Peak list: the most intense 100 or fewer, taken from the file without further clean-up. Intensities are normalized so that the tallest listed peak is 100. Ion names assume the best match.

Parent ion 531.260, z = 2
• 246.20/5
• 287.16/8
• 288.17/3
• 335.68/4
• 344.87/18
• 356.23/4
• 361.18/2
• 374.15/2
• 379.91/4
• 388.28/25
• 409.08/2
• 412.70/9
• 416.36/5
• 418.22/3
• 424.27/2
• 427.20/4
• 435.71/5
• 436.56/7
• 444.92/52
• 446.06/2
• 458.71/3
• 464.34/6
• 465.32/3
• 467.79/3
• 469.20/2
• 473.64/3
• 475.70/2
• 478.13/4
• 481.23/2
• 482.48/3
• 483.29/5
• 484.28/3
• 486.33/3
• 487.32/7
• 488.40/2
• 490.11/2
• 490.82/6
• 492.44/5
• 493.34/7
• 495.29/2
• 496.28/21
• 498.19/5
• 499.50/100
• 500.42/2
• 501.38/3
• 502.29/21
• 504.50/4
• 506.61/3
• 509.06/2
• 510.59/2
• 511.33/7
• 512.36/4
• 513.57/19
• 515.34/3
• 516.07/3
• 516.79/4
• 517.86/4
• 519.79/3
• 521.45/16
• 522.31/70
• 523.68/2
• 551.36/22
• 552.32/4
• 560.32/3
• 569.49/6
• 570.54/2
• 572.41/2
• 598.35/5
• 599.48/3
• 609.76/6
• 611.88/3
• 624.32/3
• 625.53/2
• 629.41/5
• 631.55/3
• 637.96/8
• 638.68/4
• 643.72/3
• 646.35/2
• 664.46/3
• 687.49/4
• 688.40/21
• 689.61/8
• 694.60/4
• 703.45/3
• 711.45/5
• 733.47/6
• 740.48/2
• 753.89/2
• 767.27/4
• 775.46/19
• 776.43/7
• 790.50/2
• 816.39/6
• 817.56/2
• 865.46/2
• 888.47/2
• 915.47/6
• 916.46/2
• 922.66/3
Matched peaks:
246.20	y2
464.34	y4
551.36	y5
688.40	y6
344.87	y6^2
775.46	y7
388.28	y7^2
888.47	y8
444.92	y8^2
287.16	b2
374.15	b3
511.33	b4
598.35	b5
816.39	b7
915.47	b8
356.23	b3-H2O
522.31	precursor-H2O^2
552.32	y5 iso1
776.43	y7 iso1
817.56	b7 iso1
916.46	b8 iso1
Interpretation: [Acetyl]-MLSHSAM[Oxidation]VK
Est. probability: 99%
Modifications: acetylation on the N-terminus and oxidation on M7 | Chemical formula: C44H76N12O14S2 | Theoretical neutral mass: 1060.5045 Da | Backbone bonds with an ion: 7 of 8 | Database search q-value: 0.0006 | From protein: Myozenin-2 (Myoz2, Q9JJW5) | Location: 1-9 | Order not fixed by the main ion series: A6-M7

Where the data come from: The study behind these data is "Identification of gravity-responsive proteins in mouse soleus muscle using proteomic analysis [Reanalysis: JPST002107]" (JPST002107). The sample comes from Mus musculus. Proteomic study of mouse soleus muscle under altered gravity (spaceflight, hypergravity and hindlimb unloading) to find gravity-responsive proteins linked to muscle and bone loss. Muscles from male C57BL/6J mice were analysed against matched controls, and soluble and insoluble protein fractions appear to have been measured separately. Cleaved with trypsin. MS instrument: LTQ Orbitrap Elite | fragmentation: CID. Fragment tolerance: 0.5 m/z.